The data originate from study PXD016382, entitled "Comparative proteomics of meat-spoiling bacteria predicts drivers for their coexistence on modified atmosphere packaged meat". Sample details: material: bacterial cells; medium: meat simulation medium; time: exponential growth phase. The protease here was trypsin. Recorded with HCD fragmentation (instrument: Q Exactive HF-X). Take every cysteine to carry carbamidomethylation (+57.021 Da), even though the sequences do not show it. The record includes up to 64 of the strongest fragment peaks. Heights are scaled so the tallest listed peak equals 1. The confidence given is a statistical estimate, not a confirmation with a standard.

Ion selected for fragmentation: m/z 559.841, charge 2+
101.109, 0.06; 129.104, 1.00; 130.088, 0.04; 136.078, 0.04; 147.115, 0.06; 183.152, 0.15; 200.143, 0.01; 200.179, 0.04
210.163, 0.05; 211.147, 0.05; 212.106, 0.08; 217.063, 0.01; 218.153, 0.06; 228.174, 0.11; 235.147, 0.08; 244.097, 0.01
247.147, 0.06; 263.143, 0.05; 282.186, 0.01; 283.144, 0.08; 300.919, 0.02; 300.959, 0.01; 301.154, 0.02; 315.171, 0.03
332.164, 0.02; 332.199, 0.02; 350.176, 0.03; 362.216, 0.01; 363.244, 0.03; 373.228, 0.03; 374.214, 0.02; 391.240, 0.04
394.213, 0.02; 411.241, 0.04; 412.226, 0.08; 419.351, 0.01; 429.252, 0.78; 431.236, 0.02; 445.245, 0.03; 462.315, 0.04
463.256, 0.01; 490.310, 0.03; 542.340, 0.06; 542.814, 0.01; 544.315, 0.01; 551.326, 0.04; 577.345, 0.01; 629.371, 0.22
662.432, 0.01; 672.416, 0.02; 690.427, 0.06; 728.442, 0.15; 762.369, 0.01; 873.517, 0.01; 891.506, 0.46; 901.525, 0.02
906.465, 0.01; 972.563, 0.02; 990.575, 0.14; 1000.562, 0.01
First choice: KVYVSIPNAK
Confidence: near certain, 99%
Alternative assignments: n/a
PTMs: none
Matched intensity: 90%
Backbone bonds with an ion: 9 of 9
Protein: 30S ribosomal protein S1 (rpfA, A0A1D2LUN4)
Protein positions: 30-39
Species: Brochothrix thermosphacta
Measured neutral mass: 1117.667 Da
Assignments:
101.109, 0.06 = a1; 129.104, 1.00 = y1-18; 130.088, 0.04 = y1-17; 136.078, 0.04 = imm. Y; 147.115, 0.06 = y1; 183.152, 0.15 = n/a; 200.143, 0.01 = y2-18; 200.179, 0.04 = a2
210.163, 0.05 = b2-18; 211.147, 0.05 = b2-17; 212.106, 0.08 = PN internal; 217.063, 0.01 = n/a; 218.153, 0.06 = y2; 228.174, 0.11 = b2; 235.147, 0.08 = VY-28 internal; 244.097, 0.01 = n/a
247.147, 0.06 = n/a; 263.143, 0.05 = VY internal; 282.186, 0.01 = n/a; 283.144, 0.08 = PNA internal; 300.919, 0.02 = n/a; 300.959, 0.01 = n/a; 301.154, 0.02 = n/a; 315.171, 0.03 = y3-17
332.164, 0.02 = YVS-18 internal; 332.199, 0.02 = y3; 350.176, 0.03 = YVS internal; 362.216, 0.01 = n/a; 363.244, 0.03 = a3; 373.228, 0.03 = b3-18; 374.214, 0.02 = b3-17; 391.240, 0.04 = b3
394.213, 0.02 = n/a; 411.241, 0.04 = y4-18; 412.226, 0.08 = y4-17; 419.351, 0.01 = n/a; 429.252, 0.78 = y4; 431.236, 0.02 = n/a; 445.245, 0.03 = n/a; 462.315, 0.04 = a4
463.256, 0.01 = n/a; 490.310, 0.03 = b4; 542.340, 0.06 = y5; 542.814, 0.01 = n/a; 544.315, 0.01 = n/a; 551.326, 0.04 = precursor-17^2; 577.345, 0.01 = b5; 629.371, 0.22 = y6
662.432, 0.01 = a6; 672.416, 0.02 = b6-18; 690.427, 0.06 = b6; 728.442, 0.15 = y7; 762.369, 0.01 = n/a; 873.517, 0.01 = n/a; 891.506, 0.46 = y8; 901.525, 0.02 = b8
906.465, 0.01 = n/a; 972.563, 0.02 = b9; 990.575, 0.14 = y9; 1000.562, 0.01 = n/a